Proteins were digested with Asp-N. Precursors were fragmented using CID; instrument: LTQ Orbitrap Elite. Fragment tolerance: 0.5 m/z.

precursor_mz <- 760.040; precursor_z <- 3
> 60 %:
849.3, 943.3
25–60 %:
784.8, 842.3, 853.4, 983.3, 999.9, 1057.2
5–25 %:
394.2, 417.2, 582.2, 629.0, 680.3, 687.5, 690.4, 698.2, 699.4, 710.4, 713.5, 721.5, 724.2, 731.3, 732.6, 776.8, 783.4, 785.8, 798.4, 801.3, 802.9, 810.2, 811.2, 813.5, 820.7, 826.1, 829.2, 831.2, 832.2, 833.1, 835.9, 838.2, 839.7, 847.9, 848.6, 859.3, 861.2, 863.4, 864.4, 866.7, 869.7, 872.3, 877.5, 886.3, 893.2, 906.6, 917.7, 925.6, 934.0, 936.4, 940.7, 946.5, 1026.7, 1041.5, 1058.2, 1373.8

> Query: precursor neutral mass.
2277.098 Da [(m/z − 1.00728) × 3].

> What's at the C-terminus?
F (phenylalanine).

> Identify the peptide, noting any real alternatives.
DTRAFVYGMQTKAVQGMLDF
Probability: 99%

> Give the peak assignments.
394.2 = y(3) | 582.2 = y(5) | 690.4 = b(6) | 710.4 = y(6) | 713.5 = y(13) 2+ | 784.8 = b(14) 2+ | 849.3 = b(15) 2+ | 853.4 = b(7) | 863.4 = y(8)-NH3 | 877.5 = b(16) 2+ | 943.3 = b(17) 2+ | 999.9 = b(18) 2+ | 1041.5 = b(9) | 1057.2 = b(19) 2+

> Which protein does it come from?
Probable ATP-citrate synthase subunit 1 (SPBC1703.07, Q9P7W3), residues 16 to 35.